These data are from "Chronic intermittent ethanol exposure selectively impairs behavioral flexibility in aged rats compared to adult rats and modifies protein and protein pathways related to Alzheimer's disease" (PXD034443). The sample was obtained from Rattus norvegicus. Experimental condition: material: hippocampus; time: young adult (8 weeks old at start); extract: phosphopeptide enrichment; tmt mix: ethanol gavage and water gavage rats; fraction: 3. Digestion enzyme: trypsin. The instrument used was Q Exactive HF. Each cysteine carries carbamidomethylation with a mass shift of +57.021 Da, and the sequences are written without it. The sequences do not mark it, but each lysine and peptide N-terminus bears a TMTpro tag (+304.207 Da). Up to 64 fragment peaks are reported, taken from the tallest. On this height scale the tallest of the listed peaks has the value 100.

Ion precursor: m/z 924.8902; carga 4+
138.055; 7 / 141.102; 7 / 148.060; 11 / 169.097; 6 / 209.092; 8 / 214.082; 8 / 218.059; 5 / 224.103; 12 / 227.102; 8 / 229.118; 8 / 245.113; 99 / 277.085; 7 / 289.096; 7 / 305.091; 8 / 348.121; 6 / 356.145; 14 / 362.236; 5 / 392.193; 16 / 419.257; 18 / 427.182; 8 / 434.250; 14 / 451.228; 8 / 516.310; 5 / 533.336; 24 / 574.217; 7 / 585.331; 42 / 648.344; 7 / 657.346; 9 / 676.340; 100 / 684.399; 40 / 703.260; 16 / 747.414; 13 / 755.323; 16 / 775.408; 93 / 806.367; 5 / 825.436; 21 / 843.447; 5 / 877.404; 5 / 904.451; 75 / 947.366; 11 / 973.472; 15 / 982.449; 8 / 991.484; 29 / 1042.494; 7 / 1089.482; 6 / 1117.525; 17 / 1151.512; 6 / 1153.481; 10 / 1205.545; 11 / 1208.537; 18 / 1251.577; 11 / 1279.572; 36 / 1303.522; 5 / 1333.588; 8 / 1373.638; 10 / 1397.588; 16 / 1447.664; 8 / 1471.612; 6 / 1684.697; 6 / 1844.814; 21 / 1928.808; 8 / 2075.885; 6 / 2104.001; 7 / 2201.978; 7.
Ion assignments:
| m/z | ion |
|---|---|
| 148.06 | y1 |
| 245.11 | y2 |
| 947.37 | y8 |
| 1397.59 | y12 |
| 1928.81 | y16 |
| 362.24 | b1 |
| 419.26 | b2 |
| 516.31 | b3 |
| 676.34 | b4 |
| 775.41 | b5 |
| 904.45 | b6 |
| 991.48 | b7 |
| 1151.51 | b8 |
| 1208.54 | b9 |
| 1279.57 | b10 |
| 1447.66 | b12 |
| 227.10 | y2-H2O |
| 356.15 | y3-H2O |
| 574.22 | y5-H2O |
| 703.26 | y6-H2O |
| 1333.59 | y12-CH4SO |
| 973.47 | b7-H2O |
| 2201.98 | b19-H3PO4 |
| 648.34 | a4 |
| 747.41 | a5 |
| 1251.58 | a10 |
| 141.10 | int(AP-CO) |
| 169.10 | int(AP) |
| 218.06 | int(CG) |
| 229.12 | int(VE) |
| 277.09 | int(M[+15.9949]E) |
| 289.10 | int(CGA) |
| 305.09 | int(SCG) |
| 348.12 | int(EAM[+15.9949]) |
| 427.18 | int(PEEA) |
| 451.23 | int(PPQQ) |
Shortlist:
#1 GGPCVESCGAPAPGS[+79.9663]PPRT[+79.9663]PPQQPEEAM[+15.9949]EPE | confident, 99%
Molecular formula: C141[13C]7H233N39[15N]2O59P2S3; Theoretical neutral mass: 3695.5305 Da; Bond coverage: 16 of 30; From protein: Calcium/calmodulin-dependent protein kinase kinase 2 (Camkk2, O88831); Species: Rattus norvegicus; Observed mass: 3695.532 Da; Order taken from the database: P11-A12, P13-S15, P16-T19, P20-Q23, P24-E29